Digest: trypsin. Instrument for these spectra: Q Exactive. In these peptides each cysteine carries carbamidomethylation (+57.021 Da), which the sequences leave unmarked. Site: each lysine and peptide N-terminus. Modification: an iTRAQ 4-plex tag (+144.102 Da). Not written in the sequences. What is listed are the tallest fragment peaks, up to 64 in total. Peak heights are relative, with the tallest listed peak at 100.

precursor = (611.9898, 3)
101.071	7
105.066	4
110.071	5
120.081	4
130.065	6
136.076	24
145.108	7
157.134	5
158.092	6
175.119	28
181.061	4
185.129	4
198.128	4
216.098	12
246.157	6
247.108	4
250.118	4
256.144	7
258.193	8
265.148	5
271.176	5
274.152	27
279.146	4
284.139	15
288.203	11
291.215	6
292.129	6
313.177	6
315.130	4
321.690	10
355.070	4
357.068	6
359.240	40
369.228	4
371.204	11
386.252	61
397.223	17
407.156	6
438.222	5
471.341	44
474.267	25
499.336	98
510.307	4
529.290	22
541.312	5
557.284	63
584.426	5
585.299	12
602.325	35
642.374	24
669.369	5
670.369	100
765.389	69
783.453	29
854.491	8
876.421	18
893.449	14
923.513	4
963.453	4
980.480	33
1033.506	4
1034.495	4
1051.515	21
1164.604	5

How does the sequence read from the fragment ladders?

The precursor ion (m/z 611.9898, charge 3+) has a neutral mass of 1832.948 Da.

With water plus a proton (19.018) as the starting point, the y ladder from the C-terminus reads:
y1 175.119: +156.101 = R
y2 288.203: +113.084 = L/I
y3 359.240: +71.037 = A
y4 474.267: +115.027 = D
y5 602.325: +128.058 = Q
y6 765.389: +163.064 = Y
y7 893.449: +128.060 = Q
y8 980.480: +87.031 = S
y9 1051.515: +71.035 = A
y10 1164.604: +113.089 = L/I
Whole peptide (MH+) minus the last y ion: 669.35 = an unread stretch

b-ion series, N-terminus onward, starting at 1.007 (a proton):
b1 274.152: +273.145 = E with the terminal +144.10
b2 371.204: +97.052 = P
b3 557.284: +186.080 = W
b4 670.369: +113.085 = L/I
b5 783.453: +113.084 = L/I
b6 854.491: +71.038 = A

The peptide EPWLLASQYQDAIR is the match, with a theoretical mass of 1832.954 Da. The masses do not tell L from I, so that choice is not read from the ladders.

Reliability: 99%
What each peak is:
* 670.369 = b4
* 765.389 = y6
* 557.284 = b3
* 359.240 = y3
* 602.325 = y5
* 980.480 = y8
* 783.453 = b5
* 175.119 = y1
* 274.152 = b1
* 474.267 = y4
* 136.076 = imm. Y
* 642.374 = a4
* 529.290 = a3
* 1051.515 = y9
* 876.421 = y7-NH3
* 397.223 = internal PWL
* 284.139 = internal PW
* 893.449 = y7
* 216.098 = internal SQ
* 585.299 = y5-NH3
* 371.204 = b2
* 288.203 = y2
* 854.491 = b6
* 145.108 = cleaved tag
* 256.144 = internal PW-CO
* 101.071 = imm. Q
* 158.092 = y1-NH3
* 246.157 = a1
* 292.129 = internal QY
* 407.156 = internal YQD
* 438.222 = y7-H2O²⁺
* 271.176 = y2-NH3
* 1164.604 = y10
* 157.134 = internal LA-CO
* 185.129 = internal LA
* 1033.506 = y9-H2O
* 315.130 = internal QDA
* 963.453 = y8-NH3
* 1034.495 = y9-NH3
* 923.513 = b7-H2O
* 510.307 = internal PWLL